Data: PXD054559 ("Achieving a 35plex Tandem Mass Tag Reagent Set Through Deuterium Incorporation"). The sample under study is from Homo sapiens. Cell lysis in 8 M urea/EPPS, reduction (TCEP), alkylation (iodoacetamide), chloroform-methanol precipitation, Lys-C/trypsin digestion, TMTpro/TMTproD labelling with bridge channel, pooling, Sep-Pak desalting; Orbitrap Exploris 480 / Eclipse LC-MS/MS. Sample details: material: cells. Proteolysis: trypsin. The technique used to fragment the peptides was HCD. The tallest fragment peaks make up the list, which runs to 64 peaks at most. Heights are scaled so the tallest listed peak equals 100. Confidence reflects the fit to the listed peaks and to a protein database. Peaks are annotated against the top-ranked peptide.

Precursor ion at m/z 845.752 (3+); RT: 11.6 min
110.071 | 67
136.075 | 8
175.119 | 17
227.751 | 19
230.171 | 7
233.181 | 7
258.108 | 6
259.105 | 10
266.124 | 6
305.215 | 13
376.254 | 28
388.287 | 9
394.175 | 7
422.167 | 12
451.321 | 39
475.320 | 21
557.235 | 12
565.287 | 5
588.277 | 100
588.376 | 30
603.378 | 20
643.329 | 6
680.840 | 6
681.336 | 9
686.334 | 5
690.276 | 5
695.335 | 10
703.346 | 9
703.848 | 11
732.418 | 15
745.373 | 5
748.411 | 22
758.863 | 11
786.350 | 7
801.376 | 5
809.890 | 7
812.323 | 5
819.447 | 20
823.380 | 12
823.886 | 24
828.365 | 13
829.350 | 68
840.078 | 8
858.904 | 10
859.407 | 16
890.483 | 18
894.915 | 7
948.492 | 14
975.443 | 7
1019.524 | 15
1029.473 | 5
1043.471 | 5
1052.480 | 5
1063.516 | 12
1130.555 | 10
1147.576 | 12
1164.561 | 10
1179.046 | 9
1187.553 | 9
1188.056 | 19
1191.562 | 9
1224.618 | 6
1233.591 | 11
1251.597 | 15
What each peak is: 451.321 y1 +K(+304.21), 588.376 y2 +H, 748.411 y3 +C(+57.02), 819.447 y4 +A, 890.483 y5 +A, 1019.524 y6 +E, 1147.576 y7 +Q, 686.334 y9(2+) +SH, 376.254 b1 +(+304.21)-A, 475.320 b2 +V, 603.378 b3 +Q, 732.418 b4 +E, 948.492 b6 +TD, 1063.516 b7 +D, 1164.561 b8 +T, 1251.597 b9 +S, 758.863 b11(2+) +HQ, 823.380 b12(2+) +E, 858.904 b13(2+) +A, 1130.555 y7-NH3, 565.287 y7-H2O(2+), 1233.591 b9-H2O, 840.078 p-NH3(3+), 258.108 QE internal, 266.124 HQ internal, 110.071 immonium H, 305.215 cleaved tag, 859.407 b13(2+) 13C
Candidate: (+304.21)-AVQETDDTSHQEAAC(+57.02)HK(+304.21)
Probability: 0.99
Next best: n/a
PTMs: a TMTpro tag on the N-terminus, carbamidomethylation on C15 and a TMTpro tag on K17
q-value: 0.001
Species: Bos taurus
Measured neutral mass: 2534.234 Da
Residues whose order the peaks leave open: T5-D6